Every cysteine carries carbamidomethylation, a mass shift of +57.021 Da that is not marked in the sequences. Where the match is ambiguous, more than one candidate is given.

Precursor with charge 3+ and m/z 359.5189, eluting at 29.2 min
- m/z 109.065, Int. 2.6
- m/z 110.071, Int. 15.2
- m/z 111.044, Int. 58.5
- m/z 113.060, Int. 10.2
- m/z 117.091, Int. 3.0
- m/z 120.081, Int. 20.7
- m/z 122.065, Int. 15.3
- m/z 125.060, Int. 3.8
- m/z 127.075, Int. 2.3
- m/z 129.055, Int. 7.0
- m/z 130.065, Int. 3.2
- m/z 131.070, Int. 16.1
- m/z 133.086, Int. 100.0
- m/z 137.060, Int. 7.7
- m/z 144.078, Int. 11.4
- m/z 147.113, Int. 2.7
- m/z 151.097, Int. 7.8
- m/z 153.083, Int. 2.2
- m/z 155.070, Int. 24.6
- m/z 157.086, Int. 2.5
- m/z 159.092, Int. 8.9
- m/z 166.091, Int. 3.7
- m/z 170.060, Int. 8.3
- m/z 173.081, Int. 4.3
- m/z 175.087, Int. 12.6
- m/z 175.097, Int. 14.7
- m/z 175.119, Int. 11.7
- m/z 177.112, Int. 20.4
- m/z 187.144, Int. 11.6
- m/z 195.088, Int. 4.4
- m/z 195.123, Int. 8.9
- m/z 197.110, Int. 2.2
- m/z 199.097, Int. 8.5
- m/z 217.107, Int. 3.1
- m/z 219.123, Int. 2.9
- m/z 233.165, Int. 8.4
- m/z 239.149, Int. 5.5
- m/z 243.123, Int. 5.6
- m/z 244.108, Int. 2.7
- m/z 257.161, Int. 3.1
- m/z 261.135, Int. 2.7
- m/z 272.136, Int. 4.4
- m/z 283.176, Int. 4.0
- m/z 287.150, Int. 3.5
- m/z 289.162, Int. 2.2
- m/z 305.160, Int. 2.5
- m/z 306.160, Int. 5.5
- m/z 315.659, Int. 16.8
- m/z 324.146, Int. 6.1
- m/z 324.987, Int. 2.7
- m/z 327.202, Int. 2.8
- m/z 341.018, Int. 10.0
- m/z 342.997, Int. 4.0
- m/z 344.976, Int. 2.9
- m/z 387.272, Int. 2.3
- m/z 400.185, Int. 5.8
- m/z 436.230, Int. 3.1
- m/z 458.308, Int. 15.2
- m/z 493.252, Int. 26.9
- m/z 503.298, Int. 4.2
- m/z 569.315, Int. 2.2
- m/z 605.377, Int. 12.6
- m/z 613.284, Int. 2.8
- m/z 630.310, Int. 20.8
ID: IFWHGFNR
Confidence in the match: 99%
Other contenders: none in contention
Modifications: none; Monoisotopic mass: 1075.5352 Da; Matched intensity: 23%; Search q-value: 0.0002; From protein: carboxylesterase (alpha-Est5, A0A0B4K6V8); Taxon: Drosophila melanogaster; Order not shown by the fragments: I1-W3
Matched peaks:
110.071  H immonium
120.081  F immonium
159.092  W immonium
175.119  y1
233.165  a2
272.136  y2-NH3
289.162  y2
315.659  y5^2
400.185  y6-NH3^2
436.230  y3
493.252  y4
613.284  y5-NH3
630.310  y5

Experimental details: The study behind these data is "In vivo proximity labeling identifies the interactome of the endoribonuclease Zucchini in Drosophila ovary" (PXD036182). Species of origin: Drosophila melanogaster. Enzyme used for proteolysis: trypsin. The instrument was Orbitrap Eclipse, and the fragmentation method was HCD.